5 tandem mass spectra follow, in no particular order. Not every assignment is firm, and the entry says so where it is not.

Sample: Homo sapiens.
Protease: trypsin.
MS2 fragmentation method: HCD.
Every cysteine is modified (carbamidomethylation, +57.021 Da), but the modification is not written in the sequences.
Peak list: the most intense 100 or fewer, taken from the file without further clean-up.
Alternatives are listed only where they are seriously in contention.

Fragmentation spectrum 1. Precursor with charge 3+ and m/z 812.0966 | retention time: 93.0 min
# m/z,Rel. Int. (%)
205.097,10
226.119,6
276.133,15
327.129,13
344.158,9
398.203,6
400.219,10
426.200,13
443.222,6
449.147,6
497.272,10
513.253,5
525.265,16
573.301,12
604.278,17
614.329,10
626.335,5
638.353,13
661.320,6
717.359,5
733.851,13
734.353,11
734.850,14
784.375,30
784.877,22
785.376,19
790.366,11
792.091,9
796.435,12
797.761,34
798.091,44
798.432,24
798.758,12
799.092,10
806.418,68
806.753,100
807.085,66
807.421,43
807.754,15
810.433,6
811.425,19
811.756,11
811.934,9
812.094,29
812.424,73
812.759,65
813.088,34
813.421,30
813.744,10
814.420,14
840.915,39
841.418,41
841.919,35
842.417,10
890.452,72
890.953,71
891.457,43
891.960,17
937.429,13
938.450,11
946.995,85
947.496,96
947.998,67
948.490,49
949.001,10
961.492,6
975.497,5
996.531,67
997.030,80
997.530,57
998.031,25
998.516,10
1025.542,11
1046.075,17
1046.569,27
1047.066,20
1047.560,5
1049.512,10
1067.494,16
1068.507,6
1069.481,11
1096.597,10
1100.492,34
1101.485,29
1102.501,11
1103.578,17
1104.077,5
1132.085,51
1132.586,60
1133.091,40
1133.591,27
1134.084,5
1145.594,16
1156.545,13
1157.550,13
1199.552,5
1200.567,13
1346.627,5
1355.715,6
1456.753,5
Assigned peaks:
mz,ion
1067.494,y10+
733.851,y13++
784.375,y14++
840.915,y15++
890.452,y16++
946.995,y17++
996.531,y18++
1046.075,y19++
1103.578,y20++
1132.085,y21++
344.158,b3+
443.222,b4+
327.129,b3-NH3+
426.200,b4-NH3+
525.265,b5-NH3+
638.353,b6-NH3+
796.435,b15-NH3++
806.418,prec-NH3+++
812.094,prec+++
205.097,internal GF
734.353,y13++ 13C
734.850,y13++ 13C2
784.877,y14++ 13C
785.376,y14++ 13C2
806.753,prec-NH3+++ 13C
807.085,prec-NH3+++ 13C2
807.421,prec-NH3+++ 13C3
812.424,prec+++ 13C
812.759,prec+++ 13C2
813.088,prec+++ 13C3
841.418,y15++ 13C
841.919,y15++ 13C2
842.417,y15++ 13C3
890.953,y16++ 13C
891.457,y16++ 13C2
891.960,y16++ 13C3
947.496,y17++ 13C
947.998,y17++ 13C2
997.030,y18++ 13C
997.530,y18++ 13C2
998.031,y18++ 13C3
1046.569,y19++ 13C
1047.066,y19++ 13C2
1047.560,y19++ 13C3
1104.077,y20++ 13C
1132.586,y21++ 13C
1133.091,y21++ 13C2
1133.591,y21++ 13C3
Possible sequences:
* (carb)-KGDVVIVLTGWRPGSGFTNTMR (75%)
* K(carb)GDVVIVLTGWRPGSGFTNTMR (10%)
The peaks do not settle the modification site.

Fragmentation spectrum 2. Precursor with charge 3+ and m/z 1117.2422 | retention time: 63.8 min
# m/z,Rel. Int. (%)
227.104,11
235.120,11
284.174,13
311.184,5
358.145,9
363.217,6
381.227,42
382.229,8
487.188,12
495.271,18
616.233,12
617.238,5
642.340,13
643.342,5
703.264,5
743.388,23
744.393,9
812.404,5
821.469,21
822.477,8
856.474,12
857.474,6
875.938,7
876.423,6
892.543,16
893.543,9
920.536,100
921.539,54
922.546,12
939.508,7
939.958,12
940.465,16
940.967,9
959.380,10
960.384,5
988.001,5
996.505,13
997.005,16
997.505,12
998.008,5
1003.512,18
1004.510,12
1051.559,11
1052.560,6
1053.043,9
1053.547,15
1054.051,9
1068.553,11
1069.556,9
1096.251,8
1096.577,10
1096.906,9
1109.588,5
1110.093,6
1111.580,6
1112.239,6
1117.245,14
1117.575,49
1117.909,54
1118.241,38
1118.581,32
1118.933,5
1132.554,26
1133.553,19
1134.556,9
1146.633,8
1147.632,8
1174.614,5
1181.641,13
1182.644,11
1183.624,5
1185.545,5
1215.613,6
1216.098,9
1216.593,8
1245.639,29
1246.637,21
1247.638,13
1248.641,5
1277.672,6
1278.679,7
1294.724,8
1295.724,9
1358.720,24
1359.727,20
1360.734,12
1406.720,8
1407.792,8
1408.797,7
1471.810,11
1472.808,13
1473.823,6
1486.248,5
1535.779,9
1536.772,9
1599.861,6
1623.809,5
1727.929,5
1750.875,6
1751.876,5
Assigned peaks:
mz,ion
284.174,y2+
381.227,y3+
495.271,y4+
642.340,y5+
743.388,y6+
856.474,y7+
1003.512,y8+
1132.554,y9+
1245.639,y10+
1358.720,y11+
1471.810,y12+
1599.861,y13+
1727.929,y15+
311.184,b3+
821.469,b8+
920.536,b9+
1146.633,b11+
1277.672,b12+
1406.720,b13+
875.938,b17++
939.958,b18++
996.505,b19++
1053.043,b20++
1109.588,b21++
363.217,y3-H2O+
939.508,y8-CH4SO+
1068.553,y9-CH4SO+
1181.641,y10-CH4SO+
1294.724,y11-CH4SO+
892.543,a9+
1117.245,prec+++
227.104,internal PE
235.120,internal PH
358.145,internal PEM
487.188,internal PEME
616.233,internal PEMEE
703.264,internal PEMEES
382.229,y3+ 13C
617.238,internal PEMEE 13C
643.342,y5+ 13C
744.393,y6+ 13C
822.477,b8+ 13C
857.474,y7+ 13C
893.543,a9+ 13C
921.539,b9+ 13C
922.546,b9+ 13C2
940.465,b18++ 13C
940.967,b18++ 13C2
997.005,b19++ 13C
997.505,b19++ 13C2
998.008,b19++ 13C3
1004.510,y8+ 13C
1053.547,b20++ 13C
1054.051,b20++ 13C2
1069.556,y9-CH4SO+ 13C
1110.093,b21++ 13C
1117.575,prec+++ 13C
1117.909,prec+++ 13C2
1118.241,prec+++ 13C3
1133.553,y9+ 13C
1134.556,y9+ 13C2
1147.632,b11+ 13C
1182.644,y10-CH4SO+ 13C
1246.637,y10+ 13C
1247.638,y10+ 13C2
1248.641,y10+ 13C3
1278.679,b12+ 13C
1295.724,y11-CH4SO+ 13C
1359.727,y11+ 13C
1360.734,y11+ 13C2
1472.808,y12+ 13C
1473.823,y12+ 13C2
Possible sequences:
* GPRPVQSVVPEMEESGAQLLLEM(ox)LTFNPHK (99%)

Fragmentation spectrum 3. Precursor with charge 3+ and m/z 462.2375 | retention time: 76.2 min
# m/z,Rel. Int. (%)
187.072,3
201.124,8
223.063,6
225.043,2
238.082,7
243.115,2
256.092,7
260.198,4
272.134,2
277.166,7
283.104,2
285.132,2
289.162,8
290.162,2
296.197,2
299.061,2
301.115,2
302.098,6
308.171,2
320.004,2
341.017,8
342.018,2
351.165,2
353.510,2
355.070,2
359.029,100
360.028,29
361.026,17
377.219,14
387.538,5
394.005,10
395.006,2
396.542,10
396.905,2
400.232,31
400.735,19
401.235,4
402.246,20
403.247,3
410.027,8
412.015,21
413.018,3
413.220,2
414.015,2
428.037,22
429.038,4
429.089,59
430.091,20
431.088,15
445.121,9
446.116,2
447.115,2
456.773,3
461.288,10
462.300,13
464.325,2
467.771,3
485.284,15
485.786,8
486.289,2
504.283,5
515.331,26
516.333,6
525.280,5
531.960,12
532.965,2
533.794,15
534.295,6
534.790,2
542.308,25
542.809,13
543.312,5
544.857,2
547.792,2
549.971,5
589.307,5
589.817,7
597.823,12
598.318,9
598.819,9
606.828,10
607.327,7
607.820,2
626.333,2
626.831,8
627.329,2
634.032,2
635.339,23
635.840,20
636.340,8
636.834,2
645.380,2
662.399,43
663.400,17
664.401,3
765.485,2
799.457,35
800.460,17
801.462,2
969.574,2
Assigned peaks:
mz,ion
289.162,y2+
402.246,y3+
515.331,y4+
662.399,y5+
799.457,y6+
400.232,y6++
456.773,y7++
485.284,y8++
542.308,y9++
606.828,y10++
635.339,y11++
302.098,b3+
272.134,y2-NH3+
533.794,y9-NH3++
597.823,y10-H2O++
626.333,y11-H2O++
626.831,y11-NH3++
283.104,internal GEN-H2O
301.115,internal GEN
308.171,internal GIH
290.162,y2+ 13C
400.735,y6++ 13C
401.235,y6++ 13C2
403.247,y3+ 13C
485.786,y8++ 13C
486.289,y8++ 13C2
516.333,y4+ 13C
534.295,y9-NH3++ 13C
542.809,y9++ 13C
543.312,y9++ 13C2
607.327,y10++ 13C
627.329,y11-NH3++ 13C
635.840,y11++ 13C
636.340,y11++ 13C2
663.400,y5+ 13C
664.401,y5+ 13C2
800.460,y6+ 13C
801.462,y6+ 13C2
Possible sequences:
* N(deam)GENGIHFLLNR (99%)

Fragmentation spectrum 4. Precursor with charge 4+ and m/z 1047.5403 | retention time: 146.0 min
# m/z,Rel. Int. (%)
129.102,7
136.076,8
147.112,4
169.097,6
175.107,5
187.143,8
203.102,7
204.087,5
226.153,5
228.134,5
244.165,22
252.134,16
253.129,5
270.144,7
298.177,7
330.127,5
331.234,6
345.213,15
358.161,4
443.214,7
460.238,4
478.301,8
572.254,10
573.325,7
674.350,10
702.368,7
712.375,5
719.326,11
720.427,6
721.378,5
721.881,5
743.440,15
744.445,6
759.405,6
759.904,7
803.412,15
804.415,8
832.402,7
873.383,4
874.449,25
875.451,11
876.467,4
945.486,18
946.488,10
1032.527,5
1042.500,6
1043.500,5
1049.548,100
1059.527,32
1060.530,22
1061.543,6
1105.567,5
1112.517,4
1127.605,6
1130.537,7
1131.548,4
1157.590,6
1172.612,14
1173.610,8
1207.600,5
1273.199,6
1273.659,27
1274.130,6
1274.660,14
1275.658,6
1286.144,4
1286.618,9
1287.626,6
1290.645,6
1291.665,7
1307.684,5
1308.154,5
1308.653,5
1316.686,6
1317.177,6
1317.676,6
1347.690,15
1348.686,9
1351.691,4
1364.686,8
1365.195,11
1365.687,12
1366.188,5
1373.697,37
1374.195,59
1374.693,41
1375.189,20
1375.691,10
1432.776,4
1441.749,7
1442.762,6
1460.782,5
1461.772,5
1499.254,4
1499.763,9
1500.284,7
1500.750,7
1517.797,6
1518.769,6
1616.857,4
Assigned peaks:
mz,ion
147.112,y1+
244.165,y2+
345.213,y3+
460.238,y4+
573.325,y5+
702.368,y6+
803.412,y7+
874.449,y8+
945.486,y9+
1059.527,y10+
1172.612,y11+
1273.659,y12+
1441.749,y14+
721.378,y14++
1286.144,y24++
203.102,b2+
743.440,b7+
1127.605,b11+
1347.690,b13+
674.350,b13++
1460.782,b14+
1517.797,b15+
759.405,b15++
1616.857,b16+
1316.686,b25++
1373.697,b26++
129.102,y1-H2O+
226.153,y2-H2O+
443.214,y4-NH3+
1042.500,y10-NH3+
712.375,y14-H2O++
298.177,b3-H2O+
721.881,b14-H2O++
1499.763,b15-H2O+
1307.684,b25-H2O++
1308.154,b25-NH3++
1364.686,b26-H2O++
1499.254,b29-H2O++
175.107,a2+
1432.776,a14+
169.097,internal PA
228.134,internal IN
252.134,internal PAT-H2O
270.144,internal PAT
358.161,internal ELD
136.076,Imm-Y
744.445,b7+ 13C
759.904,b15++ 13C
804.415,y7+ 13C
875.451,y8+ 13C
946.488,y9+ 13C
1043.500,y10-NH3+ 13C
1060.530,y10+ 13C
1061.543,y10+ 13C2
1173.610,y11+ 13C
1274.660,y12+ 13C
1275.658,y12+ 13C2
1308.653,b25-NH3++ 13C
1317.177,b25++ 13C
1317.676,b25++ 13C2
1348.686,b13+ 13C
1365.195,b26-H2O++ 13C
1365.687,b26-H2O++ 13C2
1366.188,b26-H2O++ 13C3
1374.195,b26++ 13C
1374.693,b26++ 13C2
1375.189,b26++ 13C3
1442.762,y14+ 13C
Possible sequences:
* TTLTGLRPGTEYGIGVSAVK(ac)EDKESNPATINAATELDTPK (55%)
* TTLTGLRPGTEYGIGVSAVKEDK(ac)ESNPATINAATELDTPK (45%)
The peaks do not settle the modification site.

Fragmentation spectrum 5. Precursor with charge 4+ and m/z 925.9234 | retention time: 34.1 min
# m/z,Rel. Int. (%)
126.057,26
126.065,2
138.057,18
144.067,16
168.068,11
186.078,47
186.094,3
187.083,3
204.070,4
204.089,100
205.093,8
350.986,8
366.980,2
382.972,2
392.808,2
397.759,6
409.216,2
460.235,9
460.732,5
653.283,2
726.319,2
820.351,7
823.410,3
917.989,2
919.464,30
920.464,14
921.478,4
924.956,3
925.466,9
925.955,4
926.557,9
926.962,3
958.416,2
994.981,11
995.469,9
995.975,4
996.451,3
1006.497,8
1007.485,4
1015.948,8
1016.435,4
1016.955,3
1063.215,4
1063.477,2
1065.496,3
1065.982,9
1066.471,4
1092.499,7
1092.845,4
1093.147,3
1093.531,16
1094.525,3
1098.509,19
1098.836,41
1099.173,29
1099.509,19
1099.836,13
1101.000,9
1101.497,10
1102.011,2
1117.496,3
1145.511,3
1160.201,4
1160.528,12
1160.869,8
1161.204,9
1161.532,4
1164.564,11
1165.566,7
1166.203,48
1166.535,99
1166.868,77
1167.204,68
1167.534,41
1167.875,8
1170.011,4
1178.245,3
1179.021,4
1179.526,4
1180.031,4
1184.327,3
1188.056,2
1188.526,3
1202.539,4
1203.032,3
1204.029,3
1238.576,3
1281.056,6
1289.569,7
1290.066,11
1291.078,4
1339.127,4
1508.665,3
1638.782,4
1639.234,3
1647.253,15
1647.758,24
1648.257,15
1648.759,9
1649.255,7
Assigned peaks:
mz,ion
919.464,y8+
460.235,y8++
1006.497,y9+
1093.531,y10+
1164.564,y11+
994.981,y19++
1647.253,y31++
1098.509,y31+++
1339.127,b25-NH3++
460.732,y8++ 13C
920.464,y8+ 13C
1098.836,y31+++ 13C
1099.173,y31+++ 13C2
1099.509,y31+++ 13C3
1165.566,y11+ 13C
1647.758,y31++ 13C
1648.257,y31++ 13C2
1648.759,y31++ 13C3
Possible sequences:
* LHREFHHGPDPTDTAPGEQAQDVASSPPESSFQK isolated at M+1 (30%)
* LHREFHHGPDPTDTAPGEQ(deam)AQDVASSPPESSFQK (15%)
* LHREFHHGPDPTDTAPGEQAQ(deam)DVASSPPESSFQK (15%)